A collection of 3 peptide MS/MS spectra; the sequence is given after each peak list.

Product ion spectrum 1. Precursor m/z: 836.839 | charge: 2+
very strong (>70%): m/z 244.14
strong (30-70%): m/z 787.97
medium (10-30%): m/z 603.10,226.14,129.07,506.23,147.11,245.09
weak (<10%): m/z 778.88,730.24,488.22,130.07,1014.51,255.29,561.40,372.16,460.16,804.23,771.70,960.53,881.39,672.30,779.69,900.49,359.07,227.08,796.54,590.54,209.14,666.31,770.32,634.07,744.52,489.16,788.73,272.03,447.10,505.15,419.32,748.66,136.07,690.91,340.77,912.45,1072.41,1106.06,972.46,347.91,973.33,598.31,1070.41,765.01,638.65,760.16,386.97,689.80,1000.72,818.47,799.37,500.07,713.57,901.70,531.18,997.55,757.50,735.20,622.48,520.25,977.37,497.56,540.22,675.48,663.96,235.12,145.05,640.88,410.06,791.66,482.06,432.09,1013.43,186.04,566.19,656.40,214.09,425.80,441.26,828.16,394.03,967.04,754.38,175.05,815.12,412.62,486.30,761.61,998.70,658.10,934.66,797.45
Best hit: DRSEN[Deamidated]S[Phospho]VENTTDPK [99%]
Matched peaks:
  129.07 y1-H2O
  147.11 y1
  226.14 y2-H2O
  244.14 y2 or a2
  272.03 b2
  488.22 b4
  561.40 y5
  603.10 b5
  672.30 b6-H3PO4
  787.97 precursor-H3PO4++
  804.23 y7
  900.49 b8-H3PO4
  972.46 y9-H3PO4
  1014.51 b9-H3PO4
  1070.41 y9

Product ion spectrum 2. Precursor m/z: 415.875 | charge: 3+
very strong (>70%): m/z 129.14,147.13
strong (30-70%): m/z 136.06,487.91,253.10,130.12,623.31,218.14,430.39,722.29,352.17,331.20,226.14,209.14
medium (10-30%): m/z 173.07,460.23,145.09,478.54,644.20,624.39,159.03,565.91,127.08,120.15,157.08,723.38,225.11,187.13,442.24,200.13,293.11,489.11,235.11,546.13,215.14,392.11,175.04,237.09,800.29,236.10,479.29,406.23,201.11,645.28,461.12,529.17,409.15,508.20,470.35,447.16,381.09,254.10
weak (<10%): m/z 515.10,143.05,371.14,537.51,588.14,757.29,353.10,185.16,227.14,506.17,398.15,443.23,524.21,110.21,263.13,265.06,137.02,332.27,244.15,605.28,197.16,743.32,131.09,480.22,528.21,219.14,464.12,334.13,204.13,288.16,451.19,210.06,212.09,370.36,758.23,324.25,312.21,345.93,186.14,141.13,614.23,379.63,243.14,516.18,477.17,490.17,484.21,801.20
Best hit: N[Deamidated]GVDHVYELAK [99%]
Matched peaks:
  129.14 y1-H2O
  136.06 imm Y
  145.09 a2
  147.13 y1
  173.07 b2
  200.13 y2-H2O
  218.14 y2
  244.15 a3
  331.20 y3
  430.39 y7++
  442.24 y4-H2O
  460.23 y4
  461.12 y4 M+1
  487.91 y8++
  524.21 b5
  537.51 y9++
  565.91 y10++
  623.31 y5 or b6
  722.29 y6
  723.38 y6 M+1

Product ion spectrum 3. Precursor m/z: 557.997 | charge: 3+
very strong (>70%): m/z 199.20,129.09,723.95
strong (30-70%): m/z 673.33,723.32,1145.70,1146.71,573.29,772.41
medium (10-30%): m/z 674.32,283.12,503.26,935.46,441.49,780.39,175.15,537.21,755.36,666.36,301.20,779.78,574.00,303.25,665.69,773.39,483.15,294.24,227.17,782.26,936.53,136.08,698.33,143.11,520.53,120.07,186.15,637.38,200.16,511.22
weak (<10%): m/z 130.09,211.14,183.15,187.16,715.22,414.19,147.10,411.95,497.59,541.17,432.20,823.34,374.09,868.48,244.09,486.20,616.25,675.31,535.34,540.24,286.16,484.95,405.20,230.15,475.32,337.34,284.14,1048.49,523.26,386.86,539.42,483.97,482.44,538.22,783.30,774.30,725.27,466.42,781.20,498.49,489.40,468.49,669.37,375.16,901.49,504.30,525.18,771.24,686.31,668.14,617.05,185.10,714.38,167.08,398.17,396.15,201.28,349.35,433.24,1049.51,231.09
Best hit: IIN[Deamidated]GKPLYVGLAEKR [99%]
Matched peaks:
  136.08 imm Y
  175.15 y1
  199.20 a2
  227.17 b2
  286.16 y2-NH3
  303.25 y2
  337.34 y6++
  386.86 y7++
  414.19 y3-H2O
  432.20 y3
  468.49 y8++
  486.20 y4-NH3
  503.26 y4
  504.30 y4 M+1
  573.29 y10++
  616.25 y5
  637.38 y11++
  666.36 y12++
  673.33 y6
  674.32 y6 M+1
  714.38 y13-H2O++
  723.32 y13++
  772.41 y7
  773.39 y7 M+1
  780.39 y14++
  935.46 y8
  936.53 y8 M+1
  1048.49 y9
  1049.51 y9 M+1
  1145.70 y10
  1146.71 y10 M+1

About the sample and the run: Material from Plasmodium berghei anka was analysed. The fragment scans are low resolution (about ±0.5 m/z).